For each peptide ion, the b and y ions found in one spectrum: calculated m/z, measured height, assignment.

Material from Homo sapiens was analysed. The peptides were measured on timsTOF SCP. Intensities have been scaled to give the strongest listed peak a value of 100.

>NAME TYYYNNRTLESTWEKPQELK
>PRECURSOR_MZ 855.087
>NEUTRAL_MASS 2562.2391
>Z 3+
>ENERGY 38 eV
m/z             intensidad (%)  asignación
-----------------------------------------------
265.1183        82              b2
371.7265        68              y6++
579.8113        51              y9++
591.2449        43              b4
614.3508        100             y5
1068.5397       56              y17++
1152.5320       56              b18++
1209.0741       52              b19++

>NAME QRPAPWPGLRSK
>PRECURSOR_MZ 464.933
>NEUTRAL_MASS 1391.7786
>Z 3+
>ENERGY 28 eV
m/z             intensidad (%)  asignación
-----------------------------------------------
275.6584        90              b5++
285.1670        48              b2
329.2057        72              y6++
390.2459        56              y3
453.2568        100             b4
503.3300        46              y4
550.3096        82              b5
560.3515        88              y5
657.4042        60              y6
736.3889        40              b6
833.4417        52              b7

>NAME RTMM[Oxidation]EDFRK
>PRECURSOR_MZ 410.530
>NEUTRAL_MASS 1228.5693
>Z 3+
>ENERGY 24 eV
m/z             intensidad (%)  asignación
-----------------------------------------------
225.6448        100             y3++
389.1966        72              b3
450.2823        51              y3
536.2319        72              b4
565.3093        86              y4
694.3519        70              y5

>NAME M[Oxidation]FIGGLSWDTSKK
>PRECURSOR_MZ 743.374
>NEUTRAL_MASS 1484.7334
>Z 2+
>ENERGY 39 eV
m/z             intensidad (%)  asignación
-----------------------------------------------
295.1111        75              b2
362.2398        17              y3
408.1952        100             b3
463.2875        14              y4
465.2166        22              b4
522.2381        42              b5
578.3144        28              y5
635.3221        27              b6
722.3542        15              b7
764.3937        27              y6
851.4258        35              y7
964.5098        15              y8
1021.5313       7               y9
1078.5527       14              y10
1191.6368       12              y11

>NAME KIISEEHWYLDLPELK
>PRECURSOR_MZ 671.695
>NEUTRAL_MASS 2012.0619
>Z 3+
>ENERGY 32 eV
m/z             intensidad (%)  asignación
-----------------------------------------------
242.1863        59              b2
486.2922        62              y4
599.3763        45              y5
700.3876        49              b6
827.4873        50              y7
829.9067        100             y13++
837.4465        67              b7
886.4487        67              y14++
942.9907        91              y15++
990.5506        24              y8
1023.5258       39              b8